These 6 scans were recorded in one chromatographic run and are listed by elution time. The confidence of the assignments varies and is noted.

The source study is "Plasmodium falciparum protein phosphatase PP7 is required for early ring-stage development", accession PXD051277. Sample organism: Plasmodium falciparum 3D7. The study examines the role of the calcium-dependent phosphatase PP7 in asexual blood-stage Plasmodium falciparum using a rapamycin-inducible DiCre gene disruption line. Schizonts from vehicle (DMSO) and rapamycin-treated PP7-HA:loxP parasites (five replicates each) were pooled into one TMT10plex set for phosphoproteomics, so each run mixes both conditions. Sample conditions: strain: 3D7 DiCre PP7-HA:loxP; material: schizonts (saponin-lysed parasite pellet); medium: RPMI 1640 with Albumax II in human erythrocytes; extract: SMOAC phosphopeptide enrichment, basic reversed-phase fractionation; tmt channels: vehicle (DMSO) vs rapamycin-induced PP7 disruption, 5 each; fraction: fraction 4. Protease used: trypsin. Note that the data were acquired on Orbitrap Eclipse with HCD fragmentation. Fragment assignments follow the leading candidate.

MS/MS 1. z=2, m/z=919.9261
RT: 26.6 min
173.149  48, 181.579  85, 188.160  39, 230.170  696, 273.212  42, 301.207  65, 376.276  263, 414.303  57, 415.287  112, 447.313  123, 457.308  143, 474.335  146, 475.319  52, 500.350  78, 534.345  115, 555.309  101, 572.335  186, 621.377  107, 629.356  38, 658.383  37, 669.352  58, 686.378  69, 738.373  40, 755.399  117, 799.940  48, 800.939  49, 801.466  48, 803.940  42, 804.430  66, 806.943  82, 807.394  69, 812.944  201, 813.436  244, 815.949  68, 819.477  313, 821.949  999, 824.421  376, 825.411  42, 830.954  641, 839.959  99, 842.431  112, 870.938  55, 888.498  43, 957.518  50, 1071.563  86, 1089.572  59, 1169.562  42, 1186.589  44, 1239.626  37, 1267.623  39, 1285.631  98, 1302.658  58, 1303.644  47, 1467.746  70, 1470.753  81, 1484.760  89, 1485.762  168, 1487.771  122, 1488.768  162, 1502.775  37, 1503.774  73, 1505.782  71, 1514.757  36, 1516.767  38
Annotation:
376.276  y1 +K[+229.1629]
447.313  y2 +A
534.345  y3 +S
621.377  y4 +S
819.477  y6 +PT
301.207  b1 +[+229.1629]-A
457.308  b2 +R
572.335  b3 +D
629.356  b4 +G
686.378  b5 +G
801.466  y6-H2O
888.498  y7-H3PO4
555.309  b3-NH3
669.352  b5-NH3
755.399  b6-H3PO4
273.212  a1
658.383  a5
870.938  precursor-H3PO4++
230.170  cleaved tag
Proposed peptide: [+229.1629]-ARDGGS[+79.9663]S[+79.9663]PTSSAK[+229.1629] - 80% / [+229.1629]-ARDGGS[+79.9663]SPT[+79.9663]SSAK[+229.1629] - 15%
The peaks do not settle the modification site.
Observed mass: 1837.838 Da

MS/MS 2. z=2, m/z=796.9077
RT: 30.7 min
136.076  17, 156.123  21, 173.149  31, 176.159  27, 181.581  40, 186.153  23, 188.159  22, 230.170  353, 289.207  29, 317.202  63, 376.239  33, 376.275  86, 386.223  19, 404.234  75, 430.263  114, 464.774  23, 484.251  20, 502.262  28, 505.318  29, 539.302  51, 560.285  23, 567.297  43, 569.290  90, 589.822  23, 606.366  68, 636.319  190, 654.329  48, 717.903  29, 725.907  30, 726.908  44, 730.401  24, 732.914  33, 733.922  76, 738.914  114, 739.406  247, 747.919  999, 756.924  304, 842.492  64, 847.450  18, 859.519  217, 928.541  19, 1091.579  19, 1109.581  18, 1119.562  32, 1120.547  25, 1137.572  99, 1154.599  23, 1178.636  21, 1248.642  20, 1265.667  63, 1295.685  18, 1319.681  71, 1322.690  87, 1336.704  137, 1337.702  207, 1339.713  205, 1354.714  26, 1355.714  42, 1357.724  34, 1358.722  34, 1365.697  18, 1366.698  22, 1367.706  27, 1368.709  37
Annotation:
376.275  y1 +K[+229.1629]
505.318  y2 +E
606.366  y3 +T
859.519  y5 +PR
430.263  y5++
317.202  b1 +[+229.1629]-S
404.234  b2 +S
567.297  b3 +Y
842.492  y5-NH3
928.541  y6-H3PO4
464.774  y6-H3PO4++
1178.636  y8-H3PO4
589.822  y8-H3PO4++
386.223  b2-H2O
636.319  b4-H3PO4
1119.562  b8-H3PO4
560.285  b8-H3PO4++
289.207  a1
376.239  a2
539.302  a3
747.919  precursor-H3PO4++
484.251  PRTE internal
136.076  immonium Y
230.170  cleaved tag
Proposed peptide: [+229.1629]-SSYS[+79.9663]PRTEK[+229.1629] - 99%
Chemical formula: C60[13C]8H112N15[15N]2O24P; Observed mass: 1591.801 Da

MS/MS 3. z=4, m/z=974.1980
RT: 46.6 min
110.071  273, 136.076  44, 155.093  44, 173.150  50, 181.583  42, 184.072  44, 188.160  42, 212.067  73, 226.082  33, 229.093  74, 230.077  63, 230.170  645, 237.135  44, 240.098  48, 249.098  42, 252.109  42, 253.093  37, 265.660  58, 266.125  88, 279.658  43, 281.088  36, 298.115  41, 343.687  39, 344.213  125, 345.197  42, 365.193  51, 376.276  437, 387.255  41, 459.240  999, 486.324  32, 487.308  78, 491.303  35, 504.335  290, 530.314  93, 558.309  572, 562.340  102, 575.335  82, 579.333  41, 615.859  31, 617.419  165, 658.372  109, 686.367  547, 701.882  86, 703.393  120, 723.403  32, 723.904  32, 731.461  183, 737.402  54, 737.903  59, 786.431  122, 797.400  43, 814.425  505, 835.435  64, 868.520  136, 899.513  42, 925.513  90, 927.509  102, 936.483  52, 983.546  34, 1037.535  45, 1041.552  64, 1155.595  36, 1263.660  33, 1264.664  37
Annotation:
376.276  y1 +K[+229.1629]
504.335  y2 +Q
617.419  y3 +I
731.461  y4 +N
868.520  y5 +H
983.546  y6 +D
344.213  b1 +[+229.1629]-N
459.240  b2 +D
558.309  b3 +V
686.367  b4 +Q
814.425  b5 +Q
927.509  b6 +I
1041.552  b7 +N
1155.595  b8 +N
486.324  y2-H2O
487.308  y2-NH3
797.400  b5-NH3
530.314  a3
658.372  a4
786.431  a5
899.513  a6
229.093  NN internal
230.077  ND internal
237.135  VH internal
252.109  HN internal
253.093  DH internal
266.125  HQ internal
365.193  VHQ internal
110.071  immonium H
136.076  immonium Y
230.170  cleaved tag
Proposed peptide: [+229.1629]-NDVQQINNS[+79.9663]QNNNDNYVHQM[+15.9949]TNDHNIQK[+229.1629] - 55% / [+229.1629]-NDVQQINNSQNNNDNYVHQM[+15.9949]T[+79.9663]NDHNIQK[+229.1629] - 25% / [+229.1629]-NDVQQINNSQNNNDNY[+79.9663]VHQM[+15.9949]TNDHNIQK[+229.1629] - 15%
The peaks do not settle the modification site.
Observed mass: 3892.763 Da

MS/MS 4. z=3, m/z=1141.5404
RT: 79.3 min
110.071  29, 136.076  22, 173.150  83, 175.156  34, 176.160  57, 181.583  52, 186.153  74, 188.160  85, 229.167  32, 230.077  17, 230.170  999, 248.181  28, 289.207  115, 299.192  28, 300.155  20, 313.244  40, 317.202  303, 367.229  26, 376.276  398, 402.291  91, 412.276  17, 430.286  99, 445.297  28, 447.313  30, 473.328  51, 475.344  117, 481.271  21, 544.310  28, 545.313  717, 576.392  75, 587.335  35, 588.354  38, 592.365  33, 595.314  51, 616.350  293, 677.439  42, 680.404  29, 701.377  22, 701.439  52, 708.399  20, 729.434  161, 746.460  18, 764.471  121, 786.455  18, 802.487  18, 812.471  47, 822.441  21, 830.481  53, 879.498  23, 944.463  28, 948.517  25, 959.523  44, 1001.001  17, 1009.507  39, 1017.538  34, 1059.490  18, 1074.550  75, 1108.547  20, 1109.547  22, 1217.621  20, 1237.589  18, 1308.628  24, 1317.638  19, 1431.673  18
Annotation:
376.276  y1 +K[+229.1629]
475.344  y2 +V
576.392  y3 +T
677.439  y4 +T
764.471  y5 +S
879.498  y6 +D
317.202  b1 +[+229.1629]-S
430.286  b2 +I
545.313  b3 +D
616.350  b4 +A
729.434  b5 +L
830.481  b6 +T
959.523  b7 +E
746.460  y5-H2O
948.517  y7-H3PO4
1108.547  y8-H3PO4
1237.589  y9-H3PO4
1308.628  y10-H3PO4
412.276  b2-H2O
812.471  b6-H2O
289.207  a1
402.291  a2
588.354  a4
701.439  a5
802.487  a6
230.077  ND internal
300.155  IDA internal
587.335  K[+229.1629]ND internal
701.377  NK[+229.1629]ND internal
230.170  cleaved tag
1109.547  y8-H3PO4 isotope
Proposed peptide: [+229.1629]-SIDALTENENNK[+229.1629]NDAEC[+57.0215]S[+79.9663]DSTTVK[+229.1629] - 99%
Chemical formula: C128[13C]12H232N34[15N]3O57PS; Observed mass: 3421.599 Da

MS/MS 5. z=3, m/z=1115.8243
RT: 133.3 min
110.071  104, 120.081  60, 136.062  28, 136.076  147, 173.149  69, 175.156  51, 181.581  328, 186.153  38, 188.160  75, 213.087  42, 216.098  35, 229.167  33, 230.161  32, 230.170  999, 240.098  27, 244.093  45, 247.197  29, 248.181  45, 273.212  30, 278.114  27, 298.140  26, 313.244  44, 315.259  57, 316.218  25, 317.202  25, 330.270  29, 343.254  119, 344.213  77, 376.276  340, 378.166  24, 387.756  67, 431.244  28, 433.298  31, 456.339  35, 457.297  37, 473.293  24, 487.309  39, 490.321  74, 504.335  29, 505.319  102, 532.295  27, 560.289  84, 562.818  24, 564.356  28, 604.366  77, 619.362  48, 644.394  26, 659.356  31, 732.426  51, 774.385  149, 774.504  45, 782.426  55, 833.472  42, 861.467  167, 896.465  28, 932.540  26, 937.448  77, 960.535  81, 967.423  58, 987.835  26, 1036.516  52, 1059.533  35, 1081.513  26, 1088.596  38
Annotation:
376.276  y1 +K[+229.1629]
505.319  y2 +E
619.362  y3 +N
782.426  y4 +Y
896.465  y5 +N
1059.533  y6 +Y
343.254  b1 +[+229.1629]-I
490.321  b2 +F
604.366  b3 +N
732.426  b4 +Q
861.467  b5 +E
960.535  b6 +V
1088.596  b7 +Q
487.309  y2-H2O
315.259  a1
833.472  a5
932.540  a6
120.081  immonium F
136.076  immonium Y
230.170  cleaved tag
Proposed peptide: [+229.1629]-IFNQEVQETNIS[+79.9663]DYS[+79.9663]EYNYNEK[+229.1629] - 20% / [+229.1629]-IFNQEVQET[+79.9663]NIS[+79.9663]DYSEYNYNEK[+229.1629] - 20% / [+229.1629]-IFNQEVQET[+79.9663]NISDYS[+79.9663]EYNYNEK[+229.1629] - 20% / [+229.1629]-IFNQEVQETNISDY[+79.9663]S[+79.9663]EYNYNEK[+229.1629] - 15% / another sequence or form - 25%
The peaks do not settle the modification site.
Observed mass: 3344.451 Da

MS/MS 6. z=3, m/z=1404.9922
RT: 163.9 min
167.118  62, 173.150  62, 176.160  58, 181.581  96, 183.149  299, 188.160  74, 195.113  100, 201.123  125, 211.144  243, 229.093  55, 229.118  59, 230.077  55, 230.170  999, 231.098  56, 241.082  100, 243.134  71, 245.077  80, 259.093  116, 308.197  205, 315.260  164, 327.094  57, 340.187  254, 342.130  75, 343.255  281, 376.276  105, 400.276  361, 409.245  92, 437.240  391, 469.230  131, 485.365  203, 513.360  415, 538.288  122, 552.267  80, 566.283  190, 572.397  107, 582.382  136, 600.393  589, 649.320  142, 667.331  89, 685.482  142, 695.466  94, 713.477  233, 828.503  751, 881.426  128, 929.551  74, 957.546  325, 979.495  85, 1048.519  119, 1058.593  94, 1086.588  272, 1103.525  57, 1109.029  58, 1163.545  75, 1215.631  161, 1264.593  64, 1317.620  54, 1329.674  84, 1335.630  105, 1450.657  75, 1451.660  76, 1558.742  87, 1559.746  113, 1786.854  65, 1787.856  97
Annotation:
979.495  y6
343.255  b1 +[+229.1629]-L
400.276  b2 +G
513.360  b3 +L
600.393  b4 +S
713.477  b5 +I
828.503  b6 +D
957.546  b7 +E
1086.588  b8 +E
1215.631  b9 +E
1329.674  b10 +N
1558.742  b12 +ND
1786.854  b14 +ID
1048.519  y7-H3PO4
1163.545  y8-H3PO4
1264.593  y9-H3PO4
1335.630  y10-H3PO4
1450.657  y11-H3PO4
582.382  b4-H2O
695.466  b5-H2O
1787.856  b28-NH3++
315.260  a1
485.365  a3
572.397  a4
685.482  a5
929.551  a7
1058.593  a8
167.118  PP-CO internal
183.149  LP-CO internal
195.113  PP internal
201.123  LS internal
211.144  LP internal
229.093  NN internal
229.118  ID internal
230.077  ND internal
231.098  ET internal
241.082  EE-H2O internal
243.134  LE internal
245.077  DE internal
259.093  EE internal
308.197  LPP internal
340.187  PLE internal
437.240  PPLE internal
469.230  PLEE internal
566.283  PPLEE internal
667.331  PPLEET internal
230.170  cleaved tag
1451.660  y11-H3PO4 isotope
1559.746  b12 isotope
Proposed peptide: [+229.1629]-LGLSIDEEENNDIDLPPLEETVDATDS[+79.9663]K[+229.1629]MEEVD - 98%
Chemical formula: C169[13C]8H285N38[15N]2O73PS; Observed mass: 4211.955 Da